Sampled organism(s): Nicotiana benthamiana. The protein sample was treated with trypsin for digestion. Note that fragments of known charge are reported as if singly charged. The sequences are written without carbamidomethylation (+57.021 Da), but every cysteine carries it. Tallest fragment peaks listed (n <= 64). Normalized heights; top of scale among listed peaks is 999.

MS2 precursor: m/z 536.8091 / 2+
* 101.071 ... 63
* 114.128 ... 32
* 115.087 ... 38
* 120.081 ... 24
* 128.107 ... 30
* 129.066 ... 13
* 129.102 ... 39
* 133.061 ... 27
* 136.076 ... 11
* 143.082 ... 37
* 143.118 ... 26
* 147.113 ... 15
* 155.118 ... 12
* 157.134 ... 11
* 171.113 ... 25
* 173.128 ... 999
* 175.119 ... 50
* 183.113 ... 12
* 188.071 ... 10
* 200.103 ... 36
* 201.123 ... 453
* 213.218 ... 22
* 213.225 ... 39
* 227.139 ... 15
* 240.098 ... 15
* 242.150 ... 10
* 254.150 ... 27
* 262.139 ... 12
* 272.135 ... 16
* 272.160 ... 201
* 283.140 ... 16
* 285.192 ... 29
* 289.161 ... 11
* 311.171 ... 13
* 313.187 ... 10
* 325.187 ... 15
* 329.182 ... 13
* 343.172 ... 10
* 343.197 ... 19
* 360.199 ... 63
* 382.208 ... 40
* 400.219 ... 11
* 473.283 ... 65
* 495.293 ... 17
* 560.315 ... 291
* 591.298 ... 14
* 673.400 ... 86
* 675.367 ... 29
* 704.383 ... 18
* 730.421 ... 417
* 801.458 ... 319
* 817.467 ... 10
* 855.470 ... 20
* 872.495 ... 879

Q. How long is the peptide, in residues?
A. Peptide length = 11 residues.

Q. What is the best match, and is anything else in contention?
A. TVAAGLSLANR
Confidence: 0.99

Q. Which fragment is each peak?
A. 173.128 -> a2 | 872.495 -> y9 | 201.123 -> b2 | 730.421 -> y7 | 801.458 -> y8 | 560.315 -> y5 | 272.160 -> b3 | 673.400 -> y6 | 473.283 -> y4 | 101.071 -> int. AG-28 | 360.199 -> y3 | 175.119 -> y1 | 382.208 -> b5-18 | 115.087 -> int. AA-28 | 143.082 -> int. AA | 200.103 -> int. AAG | 254.150 -> b3-18 | 143.118 -> int. VA-28 | 171.113 -> int. VA | 855.470 -> y9-17 | 343.197 -> b4 | 495.293 -> b6-18 | 272.135 -> y2-17 | 325.187 -> b4-18 | 129.066 -> int. AG | 329.182 -> int. AGLS | 183.113 -> b2-18 | 289.161 -> y2 | 400.219 -> b5 | 242.150 -> int. VAA | 343.172 -> y3-17 | 313.187 -> int. AAGL

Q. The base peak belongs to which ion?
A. The m/z 173.128 peak is a2, meaning the first 2 residues (TV), charge 1+, minus CO.

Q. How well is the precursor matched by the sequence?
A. The theoretical value, m/z 536.8091, yields a relative error of 0.0 ppm.

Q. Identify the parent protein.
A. Probable phosphoinositide phosphatase SAC9 (LOC104243218, A0A1U7YD01, Nicotiana sylvestris), residues 624 to 634; the same sequence is also encoded elsewhere (other genes: 2).